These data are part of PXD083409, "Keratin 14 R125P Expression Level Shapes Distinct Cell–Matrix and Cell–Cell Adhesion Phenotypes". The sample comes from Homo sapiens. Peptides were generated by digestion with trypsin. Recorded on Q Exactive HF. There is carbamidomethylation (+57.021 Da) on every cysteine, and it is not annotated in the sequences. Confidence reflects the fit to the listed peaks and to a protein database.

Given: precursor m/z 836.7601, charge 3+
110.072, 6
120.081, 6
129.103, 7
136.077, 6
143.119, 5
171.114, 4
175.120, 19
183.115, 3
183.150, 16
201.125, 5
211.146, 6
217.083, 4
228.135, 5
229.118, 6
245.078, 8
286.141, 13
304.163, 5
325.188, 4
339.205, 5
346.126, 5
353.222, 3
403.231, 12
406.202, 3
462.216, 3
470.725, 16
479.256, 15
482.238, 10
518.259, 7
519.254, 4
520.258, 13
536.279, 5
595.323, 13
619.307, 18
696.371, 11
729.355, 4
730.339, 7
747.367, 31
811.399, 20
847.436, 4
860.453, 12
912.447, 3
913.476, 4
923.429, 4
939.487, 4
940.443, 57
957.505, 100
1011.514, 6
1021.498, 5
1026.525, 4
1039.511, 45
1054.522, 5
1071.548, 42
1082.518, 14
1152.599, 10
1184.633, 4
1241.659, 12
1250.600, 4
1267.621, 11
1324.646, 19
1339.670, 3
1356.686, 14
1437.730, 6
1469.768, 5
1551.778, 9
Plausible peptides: not identified